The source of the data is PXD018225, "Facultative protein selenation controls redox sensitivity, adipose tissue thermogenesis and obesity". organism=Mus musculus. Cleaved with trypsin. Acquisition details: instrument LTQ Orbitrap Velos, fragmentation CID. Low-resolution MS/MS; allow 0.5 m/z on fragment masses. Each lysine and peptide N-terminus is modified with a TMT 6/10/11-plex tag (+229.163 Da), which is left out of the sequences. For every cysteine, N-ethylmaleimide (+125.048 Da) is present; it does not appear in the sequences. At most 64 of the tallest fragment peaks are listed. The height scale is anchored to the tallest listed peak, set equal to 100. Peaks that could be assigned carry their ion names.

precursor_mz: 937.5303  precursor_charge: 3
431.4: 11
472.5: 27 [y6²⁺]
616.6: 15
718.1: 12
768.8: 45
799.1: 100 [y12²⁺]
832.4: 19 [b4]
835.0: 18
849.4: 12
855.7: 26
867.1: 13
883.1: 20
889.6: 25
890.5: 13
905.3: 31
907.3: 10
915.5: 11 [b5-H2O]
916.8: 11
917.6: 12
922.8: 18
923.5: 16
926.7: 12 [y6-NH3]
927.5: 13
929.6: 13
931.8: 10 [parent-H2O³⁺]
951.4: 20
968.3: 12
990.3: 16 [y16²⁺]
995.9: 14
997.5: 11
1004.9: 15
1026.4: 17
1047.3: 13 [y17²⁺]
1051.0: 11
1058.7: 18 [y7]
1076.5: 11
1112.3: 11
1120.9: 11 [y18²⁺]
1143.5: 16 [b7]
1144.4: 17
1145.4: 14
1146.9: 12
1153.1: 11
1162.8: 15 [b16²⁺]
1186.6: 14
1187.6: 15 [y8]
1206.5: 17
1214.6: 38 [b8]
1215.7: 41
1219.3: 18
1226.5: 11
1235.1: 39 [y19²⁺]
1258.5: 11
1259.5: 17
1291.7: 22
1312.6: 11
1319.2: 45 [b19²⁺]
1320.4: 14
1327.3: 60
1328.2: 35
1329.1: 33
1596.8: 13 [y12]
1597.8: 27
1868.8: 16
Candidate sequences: {"ICFNTPLAPQALEDVKNVVR": "99%"}
Formula: C121[13C]8H210N30[15N]2O35S
Calculated mass: 2809.5566 Da
Share of listed intensity explained: 33%
Cleavages seen: 11 of 19
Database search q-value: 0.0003
Protein: Mitochondrial Rho GTPase 1 (Rhot1, Q8BG51)
Location: 228-247
Protein's organism: Mus musculus
Measured neutral mass: 2809.569 Da